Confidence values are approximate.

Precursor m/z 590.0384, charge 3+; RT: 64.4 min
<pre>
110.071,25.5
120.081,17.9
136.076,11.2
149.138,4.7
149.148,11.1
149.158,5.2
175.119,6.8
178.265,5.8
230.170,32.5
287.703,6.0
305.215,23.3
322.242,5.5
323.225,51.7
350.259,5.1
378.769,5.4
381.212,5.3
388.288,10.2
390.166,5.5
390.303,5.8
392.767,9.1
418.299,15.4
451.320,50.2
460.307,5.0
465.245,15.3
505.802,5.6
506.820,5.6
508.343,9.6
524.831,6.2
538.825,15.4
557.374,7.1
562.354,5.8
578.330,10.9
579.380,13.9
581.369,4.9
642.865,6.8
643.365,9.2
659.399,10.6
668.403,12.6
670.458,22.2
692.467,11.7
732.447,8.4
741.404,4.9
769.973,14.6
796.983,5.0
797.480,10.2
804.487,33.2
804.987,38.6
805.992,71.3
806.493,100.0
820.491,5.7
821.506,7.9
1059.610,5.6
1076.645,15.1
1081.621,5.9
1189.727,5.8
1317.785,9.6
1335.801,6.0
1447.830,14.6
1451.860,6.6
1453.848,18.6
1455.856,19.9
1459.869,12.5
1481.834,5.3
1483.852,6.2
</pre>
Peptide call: (tmtpro)-IRLPYELQK(tmtpro)
Estimated confidence: 0.99
Modifications: a TMTpro tag on the N-terminus and a TMTpro tag on K9
Monoisotopic mass: 1767.0904 Da
Precursor mass error: +1.7 ppm
Intensity explained: 31%
Bonds covered: 7 of 8
Protein: Heat shock 70 kDa protein 4L (Hspa4l, P48722)
Location: 85-93
Species: Mus musculus
Order taken from the database: P4-Y5
Interpreted peaks: 451.32 is y1, 579.38 is y2, 692.47 is y3, 821.51 is y4, 1081.62 is y6, 418.30 is b1, 287.70 is b2^2, 1076.65 is b6, 538.83 is b6^2, 1189.73 is b7, 1317.79 is b8, 659.40 is b8^2, 562.35 is y2-NH3, 804.49 is y4-NH3, 557.37 is b2-NH3, 670.46 is b3-NH3, 1059.61 is b6-NH3, 390.30 is a1, 390.17 is PYE internal, 136.08 is Y immonium, 305.22 is cleaved tag

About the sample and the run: The sample analysed here came from Mus musculus. Experimental condition: material: heart. The digesting enzyme was trypsin. The mass spectrometer used was Orbitrap Fusion Lumos, with HCD as the fragmentation method.